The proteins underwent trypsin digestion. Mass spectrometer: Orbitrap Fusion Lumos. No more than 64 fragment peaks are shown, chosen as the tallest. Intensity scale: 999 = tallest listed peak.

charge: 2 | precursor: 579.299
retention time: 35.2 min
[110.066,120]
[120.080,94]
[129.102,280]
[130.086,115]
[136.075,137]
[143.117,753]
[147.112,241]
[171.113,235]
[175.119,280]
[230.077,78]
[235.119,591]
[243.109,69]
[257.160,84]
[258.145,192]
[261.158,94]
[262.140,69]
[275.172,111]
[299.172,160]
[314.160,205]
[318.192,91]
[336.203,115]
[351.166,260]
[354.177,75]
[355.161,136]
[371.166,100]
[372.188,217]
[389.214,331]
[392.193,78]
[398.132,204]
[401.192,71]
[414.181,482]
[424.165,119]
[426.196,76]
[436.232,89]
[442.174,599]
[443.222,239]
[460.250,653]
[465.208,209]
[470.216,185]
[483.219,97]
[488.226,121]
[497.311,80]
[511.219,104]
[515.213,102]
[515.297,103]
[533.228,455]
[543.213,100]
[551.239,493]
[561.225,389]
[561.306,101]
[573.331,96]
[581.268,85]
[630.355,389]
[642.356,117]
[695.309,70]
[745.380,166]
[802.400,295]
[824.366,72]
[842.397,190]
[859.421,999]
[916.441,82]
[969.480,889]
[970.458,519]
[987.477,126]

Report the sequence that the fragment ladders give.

Precursor m/z = 579.299, charge = 2+, neutral mass = 1156.583 Da.

The y series goes from the C-terminus, and its starting value is water plus a proton (19.018):
y1 147.112: +128.094 = K
y2 275.172: +128.060 = Q
y3 389.214: +114.042 = N
y4 460.250: +71.036 = A
y5 573.331: +113.081 = L/I
y6 630.355: +57.024 = G
y7 745.380: +115.025 = D
y8 802.400: +57.020 = G
y9 859.421: +57.021 = G
y10 987.477: +128.056 = Q
Step from the last y ion to MH+: 170.11 = possibly A + V, or G + L/I

b series, read from the N-terminus, starting from a proton (1.007):
b2 171.113: +170.106 = possibly A + V, or G + L/I
b3 299.172: +128.059 = Q

From these steps alone: (170.106 Da)QGGDGLANQK. Leu and Ile weigh the same, so both are written L.

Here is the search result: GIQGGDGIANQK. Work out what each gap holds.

GI accounts for the 170.106 gap (calc. 170.106).
Its calculated mass is 1156.584 Da, and the precursor gives 1156.583.

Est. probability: 0.99
Ions assigned:
* 129.10 = y1-18
* 130.09 = y1-17
* 143.12 = a2
* 147.11 = y1
* 171.11 = b2
* 230.08 = internal GGD
* 243.11 = internal NQ
* 257.16 = y2-18
* 258.15 = y2-17
* 275.17 = y2
* 299.17 = b3
* 372.19 = y3-17
* 389.21 = y3
* 443.22 = y4-17
* 460.25 = y4
* 511.22 = b6-17
* 573.33 = y5
* 630.36 = y6
* 745.38 = y7
* 802.40 = y8
* 842.40 = y9-17
* 859.42 = y9
* 969.48 = y10-18
* 970.46 = y10-17
* 987.48 = y10